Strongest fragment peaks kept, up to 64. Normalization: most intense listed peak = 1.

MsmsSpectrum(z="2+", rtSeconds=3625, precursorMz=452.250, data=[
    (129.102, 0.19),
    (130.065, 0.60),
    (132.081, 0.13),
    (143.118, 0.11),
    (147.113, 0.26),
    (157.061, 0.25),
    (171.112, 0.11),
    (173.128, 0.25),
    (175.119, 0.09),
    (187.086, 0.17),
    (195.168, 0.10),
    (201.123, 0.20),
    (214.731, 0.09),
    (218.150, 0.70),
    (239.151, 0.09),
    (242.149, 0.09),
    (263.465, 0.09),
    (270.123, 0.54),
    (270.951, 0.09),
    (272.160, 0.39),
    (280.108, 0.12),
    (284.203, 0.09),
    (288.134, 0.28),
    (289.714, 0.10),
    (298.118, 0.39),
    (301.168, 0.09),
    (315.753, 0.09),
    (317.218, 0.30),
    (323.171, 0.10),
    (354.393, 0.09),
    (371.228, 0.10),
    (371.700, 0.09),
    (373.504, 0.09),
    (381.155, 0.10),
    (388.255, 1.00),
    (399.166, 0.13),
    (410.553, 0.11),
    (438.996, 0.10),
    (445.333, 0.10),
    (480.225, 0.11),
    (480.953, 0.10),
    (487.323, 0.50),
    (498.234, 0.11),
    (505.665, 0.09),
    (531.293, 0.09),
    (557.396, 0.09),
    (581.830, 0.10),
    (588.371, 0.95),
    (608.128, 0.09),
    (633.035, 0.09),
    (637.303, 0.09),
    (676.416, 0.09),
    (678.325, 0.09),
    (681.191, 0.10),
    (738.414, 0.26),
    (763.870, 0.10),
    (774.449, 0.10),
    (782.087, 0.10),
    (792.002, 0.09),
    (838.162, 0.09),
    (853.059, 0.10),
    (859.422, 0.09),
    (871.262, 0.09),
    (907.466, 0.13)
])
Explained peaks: {"y1-H2O": 129.102, "VA-CO internal": 143.118, "y1": 147.113, "VA internal": 171.112, "y2-NH3": 201.123, "y2": 218.150, "AVA internal": 242.149, "TVA internal": 272.160, "a2": 288.134, "b2-H2O": 298.118, "y3": 317.218, "y4-NH3": 371.228, "y4": 388.255, "b3-H2O": 399.166, "y5": 487.323, "b4-H2O": 498.234, "y6": 588.371, "y7": 774.449}
Peptide call: EWTVAVAK
Chance of being right: 99%
Competing matches: n/a
Modifications: none
Formula: C42H66N10O12
Explained intensity: 50%
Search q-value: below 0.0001

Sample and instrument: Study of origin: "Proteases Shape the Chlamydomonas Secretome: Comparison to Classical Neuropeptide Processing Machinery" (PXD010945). Species of origin: Chlamydomonas reinhardtii. The proteins had been digested by trypsin. Instrument for these spectra: Orbitrap Fusion.